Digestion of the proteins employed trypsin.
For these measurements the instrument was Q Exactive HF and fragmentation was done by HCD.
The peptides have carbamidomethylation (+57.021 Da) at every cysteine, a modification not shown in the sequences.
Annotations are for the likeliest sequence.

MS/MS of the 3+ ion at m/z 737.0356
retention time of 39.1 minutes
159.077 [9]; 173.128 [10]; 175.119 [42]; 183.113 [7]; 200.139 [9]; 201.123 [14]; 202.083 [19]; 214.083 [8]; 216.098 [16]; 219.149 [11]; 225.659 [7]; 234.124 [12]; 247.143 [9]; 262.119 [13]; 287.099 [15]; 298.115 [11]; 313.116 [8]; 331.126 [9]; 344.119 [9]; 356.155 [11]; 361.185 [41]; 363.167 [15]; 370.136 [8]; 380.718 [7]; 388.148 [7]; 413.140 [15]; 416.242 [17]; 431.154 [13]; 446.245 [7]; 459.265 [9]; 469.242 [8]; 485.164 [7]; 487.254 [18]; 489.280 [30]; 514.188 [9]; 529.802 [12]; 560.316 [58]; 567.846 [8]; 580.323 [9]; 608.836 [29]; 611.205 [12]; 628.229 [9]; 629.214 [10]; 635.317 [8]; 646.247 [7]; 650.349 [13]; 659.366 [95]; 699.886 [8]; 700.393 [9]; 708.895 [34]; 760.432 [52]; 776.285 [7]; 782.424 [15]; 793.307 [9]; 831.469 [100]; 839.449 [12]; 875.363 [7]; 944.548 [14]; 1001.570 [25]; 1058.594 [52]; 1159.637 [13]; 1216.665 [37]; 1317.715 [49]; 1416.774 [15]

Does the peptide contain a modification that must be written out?
No, none.

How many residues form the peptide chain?
Number of residues: 24.

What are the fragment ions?
175.12 is y1+ | 361.19 is y3+ | 489.28 is y4+ | 560.32 is y5+ | 760.43 is y7+ | 380.72 is y7++ | 831.47 is y8+ | 416.24 is y8++ | 944.55 is y9+ | 1001.57 is y10+ | 1058.59 is y11+ | 529.80 is y11++ | 1159.64 is y12+ | 580.32 is y12++ | 1216.67 is y13+ | 608.84 is y13++ | 1317.72 is y14+ | 659.37 is y14++ | 1416.77 is y15+ | 708.90 is y15++ | 782.42 is y16++ | 839.45 is y17++ | 202.08 is b3+ | 431.15 is b6+ | 646.25 is b8+ | 793.31 is b9+ | 650.35 is y14-H2O++ | 699.89 is y15-H2O++ | 700.39 is y15-NH3++ | 298.12 is b5-H2O+ | 413.14 is b6-H2O+ | 514.19 is b7-H2O+ | 628.23 is b8-H2O+ | 629.21 is b8-NH3+ | 776.29 is b9-NH3+ | 875.36 is b10-NH3+ | 159.08 is internal TG | 173.13 is internal VT-CO | 183.11 is internal VT-H2O | 200.14 is internal AK | 201.12 is internal VT | 216.10 is internal TN | 219.15 is internal FV-CO | 234.12 is internal NF-CO | 247.14 is internal FV | 262.12 is internal NF | 287.10 is internal GGGD | 313.12 is internal DTN-H2O | 331.13 is internal DTN | 363.17 is internal TNF | 388.15 is internal GDTN

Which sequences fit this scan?
SGGGGDTNFVTGTGGIATVAKGER, 99%

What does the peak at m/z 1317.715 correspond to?
The peak at m/z 1317.715 is assigned to y14+, which represents the last 14 residues (TGTGGIATVAKGER), charge 1+.